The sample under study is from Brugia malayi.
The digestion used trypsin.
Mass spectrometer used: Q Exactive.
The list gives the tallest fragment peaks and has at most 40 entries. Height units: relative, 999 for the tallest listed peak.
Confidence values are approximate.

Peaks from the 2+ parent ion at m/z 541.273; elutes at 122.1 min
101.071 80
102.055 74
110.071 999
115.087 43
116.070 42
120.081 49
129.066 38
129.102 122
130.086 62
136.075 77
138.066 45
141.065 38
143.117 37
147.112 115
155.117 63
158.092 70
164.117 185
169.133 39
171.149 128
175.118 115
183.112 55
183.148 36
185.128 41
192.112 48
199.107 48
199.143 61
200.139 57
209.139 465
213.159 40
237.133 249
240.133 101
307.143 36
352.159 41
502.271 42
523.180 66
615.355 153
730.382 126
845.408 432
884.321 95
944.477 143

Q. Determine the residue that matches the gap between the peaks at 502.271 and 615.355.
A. The separation is 113.084, consistent with leucine or isoleucine (L/I) at residue mass 113.084.

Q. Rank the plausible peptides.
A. HVN[Deamidated]DLAQQR
Est. probability: 0.99
Other candidates: none in contention

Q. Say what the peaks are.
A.
* 175.12 = y1
* 502.27 = y4
* 615.36 = y5
* 730.38 = y6
* 845.41 = y7
* 944.48 = y8
* 237.13 = b2
* 352.16 = b3
* 158.09 = y1-17
* 209.14 = a2
* 185.13 = int(LA)
* 101.07 = immonium Q
* 110.07 = immonium H

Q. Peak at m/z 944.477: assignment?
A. The peak at m/z 944.477 comes from y8, that is, the last 8 residues (VNDLAQQR), charge 1+.